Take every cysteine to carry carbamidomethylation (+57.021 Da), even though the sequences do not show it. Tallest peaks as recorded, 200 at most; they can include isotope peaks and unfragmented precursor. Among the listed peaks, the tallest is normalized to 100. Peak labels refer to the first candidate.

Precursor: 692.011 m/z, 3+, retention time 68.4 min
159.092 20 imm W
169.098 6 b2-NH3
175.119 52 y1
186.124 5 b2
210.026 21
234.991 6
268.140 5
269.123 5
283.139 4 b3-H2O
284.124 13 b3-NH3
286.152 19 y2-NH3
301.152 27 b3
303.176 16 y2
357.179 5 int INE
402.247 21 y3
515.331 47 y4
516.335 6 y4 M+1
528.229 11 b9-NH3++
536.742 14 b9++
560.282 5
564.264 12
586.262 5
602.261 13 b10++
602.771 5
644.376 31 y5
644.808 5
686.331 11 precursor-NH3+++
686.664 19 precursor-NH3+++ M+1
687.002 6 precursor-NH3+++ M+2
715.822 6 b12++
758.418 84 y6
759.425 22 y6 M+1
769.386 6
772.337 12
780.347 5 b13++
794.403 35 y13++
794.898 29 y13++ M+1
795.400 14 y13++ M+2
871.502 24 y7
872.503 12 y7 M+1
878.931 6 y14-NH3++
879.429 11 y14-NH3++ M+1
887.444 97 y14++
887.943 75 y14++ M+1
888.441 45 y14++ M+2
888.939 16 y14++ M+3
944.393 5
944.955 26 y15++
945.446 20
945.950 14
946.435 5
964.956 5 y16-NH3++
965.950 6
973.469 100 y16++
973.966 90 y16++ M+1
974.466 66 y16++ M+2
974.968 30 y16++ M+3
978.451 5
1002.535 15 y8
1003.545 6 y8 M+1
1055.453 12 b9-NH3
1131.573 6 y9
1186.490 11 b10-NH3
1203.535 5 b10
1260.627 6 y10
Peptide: KGDWGNREEMINELVQR, 0.99
PTMs: none; Calculated mass: 2073.0062 Da; Bonds covered: 14 of 16; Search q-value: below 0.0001; Measured neutral mass: 2073.011 Da; Order taken from the database: G5-R7

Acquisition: organism=Toxoplasma gondii RH. Sample conditions: strain: RH; material: tachyzoites (purified from human foreskin fibroblasts); treatment: biotin 160 µM; time: 18 h; medium: D10 medium on human foreskin fibroblasts; extract: streptavidin pull-down of biotinylated proteins, on-bead trypsin digest. The protease used was trypsin. Acquisition was done on Q Exactive.